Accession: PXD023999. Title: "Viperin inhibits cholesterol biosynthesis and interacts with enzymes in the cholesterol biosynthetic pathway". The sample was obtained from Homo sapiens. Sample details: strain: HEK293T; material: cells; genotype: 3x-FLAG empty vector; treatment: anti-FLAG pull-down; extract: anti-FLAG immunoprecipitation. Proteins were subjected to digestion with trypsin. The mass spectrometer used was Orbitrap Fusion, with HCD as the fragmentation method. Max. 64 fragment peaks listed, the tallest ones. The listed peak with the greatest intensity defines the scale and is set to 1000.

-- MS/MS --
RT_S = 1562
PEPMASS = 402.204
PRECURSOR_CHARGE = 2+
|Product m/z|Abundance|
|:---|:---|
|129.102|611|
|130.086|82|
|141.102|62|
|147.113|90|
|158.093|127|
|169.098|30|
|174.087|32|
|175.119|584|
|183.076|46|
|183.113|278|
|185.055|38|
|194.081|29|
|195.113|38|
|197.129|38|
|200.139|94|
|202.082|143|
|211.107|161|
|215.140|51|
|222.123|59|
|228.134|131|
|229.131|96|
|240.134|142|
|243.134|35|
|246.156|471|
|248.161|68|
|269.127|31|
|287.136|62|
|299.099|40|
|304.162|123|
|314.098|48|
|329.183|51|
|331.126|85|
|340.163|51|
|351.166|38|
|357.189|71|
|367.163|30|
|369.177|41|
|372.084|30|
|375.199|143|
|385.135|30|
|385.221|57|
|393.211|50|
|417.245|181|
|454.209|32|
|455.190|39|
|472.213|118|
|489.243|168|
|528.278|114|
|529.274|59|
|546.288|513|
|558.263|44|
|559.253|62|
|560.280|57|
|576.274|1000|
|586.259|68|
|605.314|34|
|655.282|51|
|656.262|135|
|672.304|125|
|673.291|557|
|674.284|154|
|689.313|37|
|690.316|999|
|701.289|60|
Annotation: 175.119 y_1 | 246.156 y_2 | 375.199 y_3 | 489.243 y_4 | 576.274 y_5 | 690.316 y_6 | 228.134 b_2 | 158.093 y_1-NH3 | 229.131 y_2-NH3 | 357.189 y_3-H2O | 472.213 y_4-NH3 | 559.253 y_5-NH3 | 672.304 y_6-H2O | 673.291 y_6-NH3 | 211.107 b_2-NH3 | 200.139 a_2 | 174.087 int(NS-CO) | 202.082 int(NS) | 331.126 int(SNE)
Proposed peptide: LNSNEAR
Assignment confidence: 0.99
Modified residues: none | Formula: C31H54N12O13 | Monoisotopic mass: 802.3933 Da | Backbone bonds with an ion: 6 of 6 | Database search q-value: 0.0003 | Protein: DNA-dependent protein kinase catalytic subunit (PRKDC, P78527) | Protein positions: 3456-3462 | Protein's organism: Homo sapiens | Observed mass: 802.393 Da | Order not fixed by the main ion series: none